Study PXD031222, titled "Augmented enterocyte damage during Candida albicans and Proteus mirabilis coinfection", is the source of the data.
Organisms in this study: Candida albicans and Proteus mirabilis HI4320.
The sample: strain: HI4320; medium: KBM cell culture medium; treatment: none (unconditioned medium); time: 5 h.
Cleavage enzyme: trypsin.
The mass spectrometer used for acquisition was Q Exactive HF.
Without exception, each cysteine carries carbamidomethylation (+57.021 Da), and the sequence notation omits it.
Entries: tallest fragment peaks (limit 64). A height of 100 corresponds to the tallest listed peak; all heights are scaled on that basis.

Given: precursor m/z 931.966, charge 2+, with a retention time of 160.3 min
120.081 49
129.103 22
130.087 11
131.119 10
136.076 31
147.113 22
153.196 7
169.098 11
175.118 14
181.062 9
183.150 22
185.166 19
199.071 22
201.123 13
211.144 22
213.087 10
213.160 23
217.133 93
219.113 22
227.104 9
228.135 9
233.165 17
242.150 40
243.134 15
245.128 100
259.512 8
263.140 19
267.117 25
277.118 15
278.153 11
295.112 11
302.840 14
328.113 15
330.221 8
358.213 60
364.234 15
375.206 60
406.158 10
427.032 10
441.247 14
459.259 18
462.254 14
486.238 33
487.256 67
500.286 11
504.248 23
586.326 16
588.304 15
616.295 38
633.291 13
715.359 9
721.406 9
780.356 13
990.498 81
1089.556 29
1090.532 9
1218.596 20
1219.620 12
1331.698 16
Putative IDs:
1. ESAPFIEVPLFEEPMK (almost certain, 99%)
Backbone bonds with an ion: 10 of 15 | Neutral mass: 1861.917 Da | Order not fixed by the main ion series: E1-F5, P9-L10
Identified fragments: imm. F at 120.08, y1-H2O at 129.10, y1-NH3 at 130.09, y1 at 147.11, b2-H2O at 199.07, y2 at 278.15, internal PFI at 358.21, y3 at 375.21, internal FEE at 406.16, y4-H2O at 486.24, internal PFIE at 487.26, y4 at 504.25, internal PFIEV at 586.33, internal PLFEE at 616.30, y5 at 633.29, y6 at 780.36, y8 at 990.50, y9 at 1089.56, y10 at 1218.60, y11 at 1331.70